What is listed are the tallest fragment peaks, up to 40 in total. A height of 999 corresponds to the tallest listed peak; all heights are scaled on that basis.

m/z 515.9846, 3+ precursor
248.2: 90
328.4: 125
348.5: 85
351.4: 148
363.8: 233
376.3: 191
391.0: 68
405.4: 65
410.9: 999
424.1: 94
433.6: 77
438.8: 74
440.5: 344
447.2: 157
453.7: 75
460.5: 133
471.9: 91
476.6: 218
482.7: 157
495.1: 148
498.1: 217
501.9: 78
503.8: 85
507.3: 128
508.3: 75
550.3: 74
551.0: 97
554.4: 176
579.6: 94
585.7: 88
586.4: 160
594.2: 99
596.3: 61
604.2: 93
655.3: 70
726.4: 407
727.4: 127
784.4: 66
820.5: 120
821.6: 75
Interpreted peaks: 376.3 (y1 +K[TMT6plex]); 447.2 (y2 +A); 594.2 (y3 +F); 820.5 (y5 +PE); 410.9 (y5^2+); 655.3 (b4); 328.4 (b4^2+); 726.4 (b5 +A); 363.8 (b5^2+); 476.6 (b7^2+ +PE); 550.3 (b8^2+ +F); 585.7 (b9^2+ +A); 727.4 (b5 isotope); 821.6 (y5 isotope)
Top candidate: [TMT6plex]-AAK[Acetyl]LAPEFAK[TMT6plex], probable
PTMs: a TMT 6/10/11-plex tag on the N-terminus, acetylation on K3 and a TMT 6/10/11-plex tag on K10
Explained intensity: 50%
Protein's organism: Homo sapiens
Precursor neutral mass: 1544.932 Da

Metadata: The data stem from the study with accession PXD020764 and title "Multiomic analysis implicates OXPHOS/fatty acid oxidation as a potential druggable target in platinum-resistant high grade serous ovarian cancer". Sample organism: Homo sapiens. Sample conditions: material: cells; health: high grade serous ovarian cancer; extract: acetyl-lysine peptide enrichment (acetylome); multiplexed conditions: cell line pairs (platinum-sensitive and resistant), carboplatin 8 h, 24 h or vehicle, plus bridge channel. Digestion enzyme: trypsin. Instrument: Orbitrap Fusion; fragmentation: CID. Fragment tolerance: 0.5 m/z.